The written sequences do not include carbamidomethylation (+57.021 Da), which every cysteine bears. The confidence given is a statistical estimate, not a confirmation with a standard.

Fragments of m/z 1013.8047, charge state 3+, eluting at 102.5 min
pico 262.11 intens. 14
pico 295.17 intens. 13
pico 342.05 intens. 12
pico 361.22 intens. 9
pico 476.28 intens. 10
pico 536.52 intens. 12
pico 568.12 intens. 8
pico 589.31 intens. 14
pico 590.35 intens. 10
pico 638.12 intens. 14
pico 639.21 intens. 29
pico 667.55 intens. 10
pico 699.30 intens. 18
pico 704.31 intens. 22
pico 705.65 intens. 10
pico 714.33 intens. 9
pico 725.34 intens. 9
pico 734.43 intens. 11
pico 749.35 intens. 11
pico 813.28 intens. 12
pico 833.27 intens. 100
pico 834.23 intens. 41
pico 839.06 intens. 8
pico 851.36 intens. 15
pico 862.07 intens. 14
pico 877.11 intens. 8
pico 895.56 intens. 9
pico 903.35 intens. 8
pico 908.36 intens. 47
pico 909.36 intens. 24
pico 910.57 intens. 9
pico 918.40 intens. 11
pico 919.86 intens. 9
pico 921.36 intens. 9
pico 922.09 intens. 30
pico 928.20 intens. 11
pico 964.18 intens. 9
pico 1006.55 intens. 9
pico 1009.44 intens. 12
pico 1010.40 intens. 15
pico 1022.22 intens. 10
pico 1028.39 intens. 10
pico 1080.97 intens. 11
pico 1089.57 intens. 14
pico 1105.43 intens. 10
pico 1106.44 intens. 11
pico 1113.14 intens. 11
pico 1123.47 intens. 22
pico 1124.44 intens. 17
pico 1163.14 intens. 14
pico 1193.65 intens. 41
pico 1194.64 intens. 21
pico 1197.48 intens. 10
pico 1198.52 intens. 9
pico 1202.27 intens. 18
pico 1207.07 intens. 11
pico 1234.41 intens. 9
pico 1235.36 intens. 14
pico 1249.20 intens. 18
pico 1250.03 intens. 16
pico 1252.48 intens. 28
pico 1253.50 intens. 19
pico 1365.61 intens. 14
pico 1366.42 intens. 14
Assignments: y2 (262.11) | y3 (361.22) | y4 (476.28) | y5 (589.31) | y6 (704.31) | y7 (851.36) | y8 (908.36) | y9 (1009.44) | y10 (1123.47) | y11 (1252.48) | y12 (1365.61) | y16^2+ (903.35) | y20^2+ (1089.57) | b6 (699.30) | b11 (1234.41) | y7-H2O (833.27) | y10-H2O (1105.43) | y10-NH3 (1106.44) | y5^2+ or b2 (295.17) | y7-H2O isotope (834.23) | y8 isotope (909.36) | y10 isotope (1124.44) | y11 isotope (1253.50) | y12 isotope (1366.42)
Putative peptide: MYLAGYYPTSSPEDVIENTGFDIDVSR, near certain, 99%
Molecular formula: C135H199N31O47S
Error: +2.2 ppm
Bonds covered: 14 of 26
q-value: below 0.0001
Protein: Glutaconate CoA-transferase subunit B (gctB, D6GTN2)
Neutral mass: 3038.392 Da
Residues whose order the peaks leave open: M1-Y6, P8-S11, P12-V15, S26-R27

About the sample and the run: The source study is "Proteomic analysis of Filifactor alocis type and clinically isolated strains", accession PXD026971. Sample source (organism): Filifactor alocis. The sample: material: cells; medium: fastidious anaerobe agar; time: 3 days; extract: tryptic digest (PreOmics iST). Digested with trypsin. MS instrument: Orbitrap Fusion | fragmentation: HCD. Expect fragment mass errors of up to 0.5 m/z.